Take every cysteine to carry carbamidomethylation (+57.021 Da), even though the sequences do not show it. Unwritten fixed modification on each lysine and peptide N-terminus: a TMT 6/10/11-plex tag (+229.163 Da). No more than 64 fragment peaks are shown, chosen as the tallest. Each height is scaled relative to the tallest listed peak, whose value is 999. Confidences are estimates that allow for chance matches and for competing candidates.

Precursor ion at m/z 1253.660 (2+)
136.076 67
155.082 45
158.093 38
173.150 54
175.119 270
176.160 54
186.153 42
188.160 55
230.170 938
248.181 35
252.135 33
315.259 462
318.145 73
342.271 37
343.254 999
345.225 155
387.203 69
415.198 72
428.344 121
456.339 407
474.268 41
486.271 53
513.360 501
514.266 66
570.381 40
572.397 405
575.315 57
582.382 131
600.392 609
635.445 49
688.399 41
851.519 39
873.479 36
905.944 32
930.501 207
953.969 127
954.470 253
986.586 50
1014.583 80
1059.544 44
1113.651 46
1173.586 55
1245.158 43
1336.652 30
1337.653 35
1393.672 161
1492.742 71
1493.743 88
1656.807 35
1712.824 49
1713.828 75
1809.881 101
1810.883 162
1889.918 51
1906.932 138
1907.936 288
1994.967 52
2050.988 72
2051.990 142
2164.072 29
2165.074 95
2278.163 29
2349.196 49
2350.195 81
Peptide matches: {"LIGSPPGYVGYNEGGQLTEAVR": "confident, 99%"}
Mods: only the fixed ones; Molecular formula: C109[13C]4H177N28[15N]O35; Monoisotopic mass: 2505.3066 Da; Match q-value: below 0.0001; Precursor neutral mass: 2505.305 Da; Stretches of unproven order: G15-Q16, A20-V21
Marked peaks: 136.076 [imm. Y], 155.082 [int. PG], 158.093 [y1-NH3], 175.119 [y1], 230.170 [intact tag], 252.135 [int. PPG], 315.259 [a1], 318.145 [int. PGY], 343.254 [b1], 345.225 [y3], 415.198 [int. PPGY], 428.344 [a2], 456.339 [b2], 474.268 [y4], 513.360 [b3], 514.266 [int. PPGYV], 572.397 [a4], 575.315 [y5], 582.382 [b4-H2O], 600.392 [b4], 688.399 [y6], 851.519 [b7], 873.479 [y8], 930.501 [y9], 953.969 [y18^2], 954.470 [y18^2 13C], 986.586 [a8], 1014.583 [b8], 1059.544 [y10], 1113.651 [b9], 1173.586 [y11], 1245.158 [prec-NH3^2], 1336.652 [y12], 1337.653 [y12 13C], 1393.672 [y13], 1492.742 [y14], 1493.743 [y14 13C], 1712.824 [y16], 1713.828 [y16 13C], 1809.881 [y17], 1810.883 [y17 13C], 1889.918 [y18-NH3], 1906.932 [y18], 1907.936 [y18 13C], 2050.988 [y20], 2051.990 [y20 13C], 2164.072 [y21]

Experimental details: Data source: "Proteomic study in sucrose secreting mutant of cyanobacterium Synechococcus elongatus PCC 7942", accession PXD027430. Sample: Synechococcus elongatus PCC 7942 = FACHB-805. Proteomic analysis of a Synechococcus elongatus PCC 7942 strain engineered for inducible sucrose secretion, to see how sucrose export changes the proteome. Samples were TMT-labelled and pooled, so the single run holds several conditions mixed together. Sample conditions: strain: PCC 7942. The digestion used trypsin. Mass spectrometer used: Q Exactive HF.